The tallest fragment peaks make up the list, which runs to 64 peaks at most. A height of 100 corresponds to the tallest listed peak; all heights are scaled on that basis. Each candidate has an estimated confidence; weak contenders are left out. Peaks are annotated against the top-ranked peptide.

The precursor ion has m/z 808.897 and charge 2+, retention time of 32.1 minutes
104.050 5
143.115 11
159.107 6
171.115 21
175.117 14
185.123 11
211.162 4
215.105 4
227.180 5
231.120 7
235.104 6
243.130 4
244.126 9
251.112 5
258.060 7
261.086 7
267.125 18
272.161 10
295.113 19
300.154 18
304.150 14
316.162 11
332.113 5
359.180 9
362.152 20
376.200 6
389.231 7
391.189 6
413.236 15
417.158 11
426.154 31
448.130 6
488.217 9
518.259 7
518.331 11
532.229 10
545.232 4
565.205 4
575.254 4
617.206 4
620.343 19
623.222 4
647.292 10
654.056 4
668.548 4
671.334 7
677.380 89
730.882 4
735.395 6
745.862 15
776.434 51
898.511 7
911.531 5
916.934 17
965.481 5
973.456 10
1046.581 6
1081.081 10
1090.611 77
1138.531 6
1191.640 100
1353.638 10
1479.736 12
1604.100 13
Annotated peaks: 104.050 = imm. M, 175.117 = y1, 295.113 = b2, 362.152 = b3-CH4SO, 426.154 = b3, 620.343 = y5, 677.380 = y6, 735.395 = y13^2+, 776.434 = y7, 1090.611 = y10, 1191.640 = y11
Leading candidate: M(+15.99)FMTSNLVGGFLQR [very likely]
Modified residues: oxidation on M1
Calculated monoisotopic mass: 1615.7851 Da
Bonds covered: 8 of 13
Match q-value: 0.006
Neutral mass: 1615.779 Da

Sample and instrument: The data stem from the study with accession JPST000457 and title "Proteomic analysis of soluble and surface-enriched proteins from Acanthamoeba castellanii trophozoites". The study profiles proteins of Acanthamoeba castellanii trophozoites to find candidates for immunodiagnosis and host infection. Soluble and surface-enriched protein fractions were separated by SDS-PAGE, and excised gel bands were analysed by LC-MS/MS. Conditions of this sample: organism: Acanthamoeba castellanii; material: trophozoite cells; method: SDS-PAGE gel bands, nanoESI LC-MS/MS. Digestion was done with trypsin.